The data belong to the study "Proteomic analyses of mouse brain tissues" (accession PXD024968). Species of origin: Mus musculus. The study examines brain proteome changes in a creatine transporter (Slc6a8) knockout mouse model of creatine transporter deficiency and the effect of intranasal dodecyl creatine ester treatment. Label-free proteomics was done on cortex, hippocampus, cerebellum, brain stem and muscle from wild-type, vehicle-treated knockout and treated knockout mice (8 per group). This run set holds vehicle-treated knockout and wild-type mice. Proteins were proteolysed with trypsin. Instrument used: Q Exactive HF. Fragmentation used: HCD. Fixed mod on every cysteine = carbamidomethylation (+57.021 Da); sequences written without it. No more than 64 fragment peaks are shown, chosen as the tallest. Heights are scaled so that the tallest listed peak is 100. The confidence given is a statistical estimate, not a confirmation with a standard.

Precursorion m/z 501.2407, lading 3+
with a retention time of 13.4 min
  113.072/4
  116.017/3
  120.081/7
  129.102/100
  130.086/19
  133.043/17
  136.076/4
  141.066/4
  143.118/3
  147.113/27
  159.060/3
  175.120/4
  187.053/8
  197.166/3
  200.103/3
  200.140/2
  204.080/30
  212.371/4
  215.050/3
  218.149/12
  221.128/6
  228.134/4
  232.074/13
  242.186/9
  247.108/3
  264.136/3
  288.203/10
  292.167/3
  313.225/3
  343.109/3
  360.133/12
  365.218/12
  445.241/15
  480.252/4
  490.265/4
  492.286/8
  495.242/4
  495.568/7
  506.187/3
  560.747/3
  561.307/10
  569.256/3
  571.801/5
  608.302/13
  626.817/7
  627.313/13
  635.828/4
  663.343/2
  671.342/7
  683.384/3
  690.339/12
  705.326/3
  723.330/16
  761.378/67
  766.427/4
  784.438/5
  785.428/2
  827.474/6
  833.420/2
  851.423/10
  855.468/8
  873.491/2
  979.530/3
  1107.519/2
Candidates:
- CAQYKKDGADFAK - 99%
PTMs: only the fixed ones; Calculated mass: 1500.7031 Da; Cleavages seen: 11 of 12; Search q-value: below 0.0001; Order not shown by the fragments: G8-A9
Marked peaks:
  113.072/4 (?)
  116.017/3 (?)
  120.081/7 (imm F)
  129.102/100 (y1-H2O)
  130.086/19 (y1-NH3)
  133.043/17 (a1)
  136.076/4 (imm Y)
  141.066/4 (?)
  143.118/3 (?)
  147.113/27 (y1)
  159.060/3 (?)
  175.120/4 (?)
  187.053/8 (?)
  197.166/3 (?)
  200.103/3 (int(AQ))
  200.140/2 (y2-H2O)
  204.080/30 (a2)
  212.371/4 (?)
  215.050/3 (?)
  218.149/12 (y2)
  221.128/6 (?)
  228.134/4 (?)
  232.074/13 (b2)
  242.186/9 (?)
  247.108/3 (?)
  264.136/3 (?)
  288.203/10 (?)
  292.167/3 (int(YK))
  313.225/3 (?)
  343.109/3 (b3-NH3)
  360.133/12 (b3)
  365.218/12 (y3)
  445.241/15 (?)
  480.252/4 (y4)
  490.265/4 (y9++)
  492.286/8 (?)
  495.242/4 (p-H2O+++)
  495.568/7 (p-NH3+++)
  506.187/3 (?)
  560.747/3 (b10-NH3++)
  561.307/10 (?)
  569.256/3 (b10++)
  571.801/5 (y10++)
  608.302/13 (y6)
  626.817/7 (y11-H2O++)
  627.313/13 (y11-NH3++)
  635.828/4 (y11++)
  663.343/2 (?)
  671.342/7 (y12++)
  683.384/3 (?)
  690.339/12 (?)
  705.326/3 (y7-H2O)
  723.330/16 (y7)
  761.378/67 (b6-H2O)
  766.427/4 (?)
  784.438/5 (?)
  785.428/2 (?)
  827.474/6 (?)
  833.420/2 (y8-H2O)
  851.423/10 (y8)
  855.468/8 (?)
  873.491/2 (?)
  979.530/3 (y9)
  1107.519/2 (?)